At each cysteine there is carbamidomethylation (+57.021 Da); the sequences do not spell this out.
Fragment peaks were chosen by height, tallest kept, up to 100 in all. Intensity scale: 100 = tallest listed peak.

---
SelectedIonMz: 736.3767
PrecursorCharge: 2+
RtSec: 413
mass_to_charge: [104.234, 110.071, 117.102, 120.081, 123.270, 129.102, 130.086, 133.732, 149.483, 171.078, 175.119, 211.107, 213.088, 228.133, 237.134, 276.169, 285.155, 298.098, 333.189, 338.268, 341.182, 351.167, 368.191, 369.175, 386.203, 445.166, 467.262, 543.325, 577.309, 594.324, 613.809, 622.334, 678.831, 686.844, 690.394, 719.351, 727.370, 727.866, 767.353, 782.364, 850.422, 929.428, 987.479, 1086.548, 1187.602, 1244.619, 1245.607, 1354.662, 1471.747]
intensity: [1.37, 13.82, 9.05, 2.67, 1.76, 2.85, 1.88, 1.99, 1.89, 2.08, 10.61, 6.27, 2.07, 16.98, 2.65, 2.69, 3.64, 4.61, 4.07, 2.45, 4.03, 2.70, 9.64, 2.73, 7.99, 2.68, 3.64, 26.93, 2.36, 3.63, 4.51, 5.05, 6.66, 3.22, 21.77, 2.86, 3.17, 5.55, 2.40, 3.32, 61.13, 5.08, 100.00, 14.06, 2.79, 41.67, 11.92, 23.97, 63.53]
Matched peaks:
ion	m/z
y1	175.119
y3	333.189
y5	543.325
y6	690.394
y7	850.422
y8	987.479
y9	1086.548
y10	1187.602
y11	1244.619
y12^2	686.844
b2	228.133
b3	285.155
b4	386.203
b6	622.334
b7	782.364
b8	929.428
b11^2	613.809
y12-18	1354.662
b2-17	211.107
b4-18	368.191
b4-17	369.175
b5-18	467.262
precursor-18^2	727.370
precursor-17^2	727.866
precursor	1471.747
int VH	237.134
int HC	298.098
int HCF	445.166
imm. H	110.071
imm. F	120.081
Proposed peptide: VQGTVHCFPISAR
Certainty: 99%
Molecular formula: C64H102N20O18S; Calculated mass: 1470.7402 Da; Precursor mass error: -0.9 ppm; Explained intensity: 88%; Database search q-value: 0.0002; Order not shown by the fragments: P9-I10

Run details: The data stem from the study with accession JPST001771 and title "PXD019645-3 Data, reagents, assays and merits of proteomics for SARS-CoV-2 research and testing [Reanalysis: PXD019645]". Sample conditions: material: cells. Proteolysis: trypsin. Instrument of acquisition: Orbitrap Fusion Lumos.